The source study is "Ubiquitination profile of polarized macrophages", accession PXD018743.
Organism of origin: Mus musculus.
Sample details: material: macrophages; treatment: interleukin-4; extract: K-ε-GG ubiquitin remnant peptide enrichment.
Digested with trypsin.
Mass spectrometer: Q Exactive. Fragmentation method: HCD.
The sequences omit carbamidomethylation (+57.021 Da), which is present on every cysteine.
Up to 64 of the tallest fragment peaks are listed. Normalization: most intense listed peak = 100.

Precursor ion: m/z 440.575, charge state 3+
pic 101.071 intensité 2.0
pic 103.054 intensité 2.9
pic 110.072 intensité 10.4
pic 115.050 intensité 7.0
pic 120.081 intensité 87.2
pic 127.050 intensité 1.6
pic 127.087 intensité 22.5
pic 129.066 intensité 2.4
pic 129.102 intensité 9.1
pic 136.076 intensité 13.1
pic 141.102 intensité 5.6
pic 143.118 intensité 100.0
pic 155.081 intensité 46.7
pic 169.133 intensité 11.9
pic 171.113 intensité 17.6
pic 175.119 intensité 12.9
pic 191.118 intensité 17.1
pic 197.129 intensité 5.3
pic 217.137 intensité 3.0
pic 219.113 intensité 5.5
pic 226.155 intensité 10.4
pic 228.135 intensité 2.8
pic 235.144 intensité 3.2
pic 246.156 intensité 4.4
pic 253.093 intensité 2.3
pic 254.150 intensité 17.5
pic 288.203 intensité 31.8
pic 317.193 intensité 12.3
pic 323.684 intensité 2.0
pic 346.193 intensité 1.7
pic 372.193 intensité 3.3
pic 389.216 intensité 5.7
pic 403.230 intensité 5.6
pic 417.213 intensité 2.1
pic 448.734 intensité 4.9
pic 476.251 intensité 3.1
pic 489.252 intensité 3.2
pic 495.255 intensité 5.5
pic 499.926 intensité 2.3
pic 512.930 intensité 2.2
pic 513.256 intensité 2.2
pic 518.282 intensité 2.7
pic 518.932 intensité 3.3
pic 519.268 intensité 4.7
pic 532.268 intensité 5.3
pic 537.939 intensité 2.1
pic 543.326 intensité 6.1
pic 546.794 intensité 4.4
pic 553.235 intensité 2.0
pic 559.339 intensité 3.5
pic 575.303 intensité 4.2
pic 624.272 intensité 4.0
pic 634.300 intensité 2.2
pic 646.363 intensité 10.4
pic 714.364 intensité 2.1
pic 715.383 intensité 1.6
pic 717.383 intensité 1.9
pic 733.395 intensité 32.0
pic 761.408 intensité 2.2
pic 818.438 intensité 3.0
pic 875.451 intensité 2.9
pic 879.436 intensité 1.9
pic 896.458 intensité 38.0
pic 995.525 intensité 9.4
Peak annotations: a2 at 143.118, int. GP at 155.081, y7 at 896.458, y6 at 733.395, int. GP-CO at 127.087, b2 at 171.113, int. GPV at 254.150, immonium Y at 136.076, y1 at 175.119, y3 at 317.193, int. PV-CO at 169.133, y5 at 646.363, y8 at 995.525, int. PV at 197.129, y7^2 at 448.734, y9^2 at 546.794, y2 at 246.156, y10^2 at 575.303, b3 at 228.135, int. GPVY at 417.213, y5^2 at 323.684, y7-NH3 at 879.436, y6-H2O at 715.383
Possible identities: {"GIGPVYSSK[GG]AAR": "firm"}
Formula: C57H94N18O18 | Intensity explained: 57% | Bond coverage: 9 of 11 | Protein match: Adenylosuccinate synthetase isozyme 2 (Adss2, P46664) | Residues: 165-176 | Neutral mass: 1318.703 Da